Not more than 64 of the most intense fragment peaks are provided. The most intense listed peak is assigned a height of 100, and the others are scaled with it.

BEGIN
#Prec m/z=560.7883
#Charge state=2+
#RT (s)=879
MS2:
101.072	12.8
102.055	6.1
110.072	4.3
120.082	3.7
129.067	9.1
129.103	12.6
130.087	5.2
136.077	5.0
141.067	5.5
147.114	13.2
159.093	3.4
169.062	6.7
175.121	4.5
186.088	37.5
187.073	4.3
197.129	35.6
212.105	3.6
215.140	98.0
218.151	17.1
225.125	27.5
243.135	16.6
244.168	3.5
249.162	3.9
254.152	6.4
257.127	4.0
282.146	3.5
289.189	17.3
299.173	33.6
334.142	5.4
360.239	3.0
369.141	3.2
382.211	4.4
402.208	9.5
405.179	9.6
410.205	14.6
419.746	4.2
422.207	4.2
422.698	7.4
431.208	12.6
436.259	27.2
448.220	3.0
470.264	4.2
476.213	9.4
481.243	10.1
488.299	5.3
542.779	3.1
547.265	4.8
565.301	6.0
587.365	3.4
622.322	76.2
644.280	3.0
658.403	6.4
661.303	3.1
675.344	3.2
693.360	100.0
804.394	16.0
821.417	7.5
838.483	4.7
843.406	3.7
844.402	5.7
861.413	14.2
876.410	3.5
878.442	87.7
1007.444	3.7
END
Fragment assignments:
| m/z | ion |
|---|---|
| 147.114 | y1 +K |
| 218.151 | y2 +A |
| 289.189 | y3 +A |
| 436.259 | y4 +F |
| 565.301 | y5 +E |
| 622.322 | y6 +G |
| 693.360 | y7 +A |
| 821.417 | y8 +Q |
| 878.442 | y9 +G |
| 243.135 | b2 +EL |
| 129.103 | y1-H2O |
| 130.087 | y1-NH3 |
| 675.344 | y7-H2O |
| 804.394 | y8-NH3 |
| 402.208 | y8-H2O^2 |
| 861.413 | y9-NH3 |
| 431.208 | y9-NH3^2 |
| 225.125 | b2-H2O |
| 282.146 | b3-H2O |
| 410.205 | b4-H2O |
| 481.243 | b5-H2O |
| 102.055 | a1 |
| 215.140 | a2 |
| 169.062 | int GE-H2O |
| 186.088 | int GQ |
| 187.073 | int GE |
| 257.127 | int GQA |
| 299.173 | int LGQ |
| 334.142 | int GEF |
| 405.179 | int AGEF |
| 101.072 | imm(Q) |
| 120.082 | imm(F) |
Interpretation: ELGQAGEFAAK - 0.99
Modifications: none
Chemical formula: C49H77N13O17
Explained intensity: 80%
Backbone bonds with an ion: 9 of 10
Organism: Acididesulfobacillus acetoxydans
Observed mass: 1119.562 Da
Further peaks fit a co-eluting peptide: GAEHPHLAQKPEVWAVQGKR (4+, m/z 560.31): b2 129.067, y1 175.121, y3 360.239, y4 488.299, y5 587.365, y6 658.403

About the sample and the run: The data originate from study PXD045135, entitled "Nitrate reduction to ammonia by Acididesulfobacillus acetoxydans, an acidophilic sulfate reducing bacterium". Sample from Acididesulfobacillus acetoxydans. Conditions of this sample: strain: DSM 29876; material: cells; medium: anoxic basal medium with glycerol and yeast extract; time: mid-exponential phase; treatment: nitrate as electron acceptor (20 mM nitrate). enzyme=trypsin. The measurements used Orbitrap Exploris 480 as the mass spectrometer and HCD for fragmentation.